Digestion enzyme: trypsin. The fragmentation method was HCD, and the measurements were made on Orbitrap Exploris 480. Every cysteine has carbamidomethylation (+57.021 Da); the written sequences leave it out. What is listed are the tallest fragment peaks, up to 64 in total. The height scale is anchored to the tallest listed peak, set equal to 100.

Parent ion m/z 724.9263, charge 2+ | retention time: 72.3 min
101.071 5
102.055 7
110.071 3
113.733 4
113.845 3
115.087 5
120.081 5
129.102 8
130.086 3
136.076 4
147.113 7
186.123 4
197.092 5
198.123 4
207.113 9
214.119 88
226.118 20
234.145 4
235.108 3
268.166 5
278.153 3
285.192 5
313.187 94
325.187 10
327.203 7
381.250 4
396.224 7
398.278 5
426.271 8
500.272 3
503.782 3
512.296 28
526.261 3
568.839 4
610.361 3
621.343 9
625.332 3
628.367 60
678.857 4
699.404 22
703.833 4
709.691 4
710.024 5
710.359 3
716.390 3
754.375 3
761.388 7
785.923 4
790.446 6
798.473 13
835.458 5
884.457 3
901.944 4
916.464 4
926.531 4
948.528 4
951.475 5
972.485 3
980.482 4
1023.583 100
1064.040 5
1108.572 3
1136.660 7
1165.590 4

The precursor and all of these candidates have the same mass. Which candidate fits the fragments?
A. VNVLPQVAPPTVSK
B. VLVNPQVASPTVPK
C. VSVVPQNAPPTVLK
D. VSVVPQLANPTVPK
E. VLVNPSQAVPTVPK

A, sequence VNVLPQVAPPTVSK.

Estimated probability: 99%
Fragment assignments: [(101.071, "immonium Q"), (129.102, "y(1)-H2O"), (130.086, "y(1)-NH3"), (147.113, "y(1)"), (186.123, "a(2)"), (197.092, "b(2)-NH3"), (198.123, "internal PQ-CO"), (214.119, "b(2)"), (226.118, "internal PQ"), (234.145, "y(2)"), (268.166, "internal VAP"), (285.192, "a(3)"), (313.187, "b(3)"), (325.187, "internal PQV"), (327.203, "internal NVL"), (396.224, "internal PQVA"), (398.278, "a(4)"), (426.271, "b(4)"), (503.782, "y(10)-NH3²⁺"), (512.296, "y(10)²⁺"), (568.839, "y(11)²⁺"), (610.361, "y(6)-H2O"), (628.367, "y(6)"), (699.404, "y(7)"), (798.473, "y(8)"), (926.531, "y(9)"), (1023.583, "y(10)"), (1136.660, "y(11)")]